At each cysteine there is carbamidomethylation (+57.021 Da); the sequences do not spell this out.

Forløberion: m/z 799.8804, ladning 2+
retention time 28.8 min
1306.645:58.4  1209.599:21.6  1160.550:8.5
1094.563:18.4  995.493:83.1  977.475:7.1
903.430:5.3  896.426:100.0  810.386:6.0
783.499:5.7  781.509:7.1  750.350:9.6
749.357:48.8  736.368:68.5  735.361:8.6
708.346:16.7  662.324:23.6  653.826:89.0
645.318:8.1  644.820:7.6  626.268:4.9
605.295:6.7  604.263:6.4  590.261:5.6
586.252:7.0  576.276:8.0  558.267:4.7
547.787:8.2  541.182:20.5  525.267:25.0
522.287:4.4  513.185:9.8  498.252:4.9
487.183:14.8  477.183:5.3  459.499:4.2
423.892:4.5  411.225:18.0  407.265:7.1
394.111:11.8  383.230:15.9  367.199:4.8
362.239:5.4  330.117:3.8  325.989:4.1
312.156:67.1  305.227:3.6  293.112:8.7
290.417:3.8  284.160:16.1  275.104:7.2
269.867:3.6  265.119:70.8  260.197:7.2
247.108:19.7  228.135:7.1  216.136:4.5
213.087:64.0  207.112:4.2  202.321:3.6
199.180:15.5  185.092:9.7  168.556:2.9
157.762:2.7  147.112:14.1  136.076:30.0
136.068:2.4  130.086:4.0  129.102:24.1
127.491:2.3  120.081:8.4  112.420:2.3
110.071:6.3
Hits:
#1 EYPDVVFSHGTGYK, confident
Chemical formula: C74H103N17O23
Calculated monoisotopic mass: 1597.7413 Da
Error: +3.1 ppm
Share of listed intensity explained: 72%
Bond coverage: 11 of 13
From protein: Basic membrane protein (ANACAC_00400, B0MA26)
Protein positions: 168-181
Taxon: Anaerostipes caccae
Observed mass: 1597.746 Da
Order not fixed by the main ion series: G10-T11, G12-Y13
Assignments: 147.112: y1 +K | 367.199: y3 +GY | 525.267: y5 +GT | 662.324: y6 +H | 749.357: y7 +S | 896.426: y8 +F | 995.493: y9 +V | 498.252: y9(2+) | 1094.563: y10 +V | 547.787: y10(2+) | 1209.599: y11 +D | 605.295: y11(2+) | 1306.645: y12 +P | 653.826: y12(2+) | 735.361: y13(2+) +Y | 293.112: b2 +EY | 604.263: b5 +PDV | 129.102: y1-H2O | 130.086: y1-NH3 | 977.475: y9-H2O | 644.820: y12-H2O(2+) | 645.318: y12-NH3(2+) | 275.104: b2-H2O | 487.183: b4-H2O | 586.252: b5-H2O | 265.119: a2 | 185.092: PD-CO internal | 213.087: PD internal | 312.156: PDV internal | 411.225: PDVV internal | 110.071: immonium H | 120.081: immonium F | 136.076: immonium Y

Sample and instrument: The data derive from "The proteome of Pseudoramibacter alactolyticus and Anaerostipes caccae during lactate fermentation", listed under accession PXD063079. Organisms in this study: Anaerostipes caccae and Pseudoramibacter alactolyticus. Proteomics of the chain-elongating bacteria Pseudoramibacter alactolyticus and Anaerostipes caccae grown on lactate with added acetate. For P. alactolyticus, the effect of leaving out acetate on the soluble proteome was also tested by comparing cultures grown on lactate with and without acetate. Recorded for this sample: material: cells; time: mid-exponential phase. For digestion, trypsin was used. Instrument and fragmentation method: Q Exactive, HCD.